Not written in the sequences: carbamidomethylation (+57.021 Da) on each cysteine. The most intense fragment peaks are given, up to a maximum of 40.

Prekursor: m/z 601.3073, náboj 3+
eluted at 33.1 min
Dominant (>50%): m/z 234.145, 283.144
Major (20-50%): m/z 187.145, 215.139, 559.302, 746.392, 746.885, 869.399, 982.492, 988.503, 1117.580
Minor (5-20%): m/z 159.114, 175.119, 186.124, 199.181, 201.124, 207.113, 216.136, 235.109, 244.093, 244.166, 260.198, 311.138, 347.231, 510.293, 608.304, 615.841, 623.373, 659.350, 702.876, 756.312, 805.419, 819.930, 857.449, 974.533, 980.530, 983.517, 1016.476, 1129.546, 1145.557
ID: YFSSSLHDEILYLSK
Posterior probability: 0.99
Molecular formula: C84H124N18O26
Calculated monoisotopic mass: 1800.8934 Da
Share of listed intensity explained: 54%
Neutral mass: 1800.900 Da
Assignments: 234.15 -> y2, 347.23 -> y3, 510.29 -> y4, 623.37 -> y5, 980.53 -> y8, 1117.58 -> y9, 559.30 -> y9++, 615.84 -> y10++, 659.35 -> y11++, 702.88 -> y12++, 746.39 -> y13++, 819.93 -> y14++, 311.14 -> b2, 216.14 -> y2-H2O, 283.14 -> a2, 201.12 -> internal-SL, 207.11 -> internal-FS-CO, 235.11 -> internal-FS

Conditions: Conditions of this sample: organism: Plasmodium falciparum; strain: NF54; extract: streptavidin pull-down of biotinylated proteins; method: nanoLC-MS/MS Orbitrap Exploris 480 DDA positive mode. Peptides were produced with trypsin as the protease. The fragments were produced by HCD.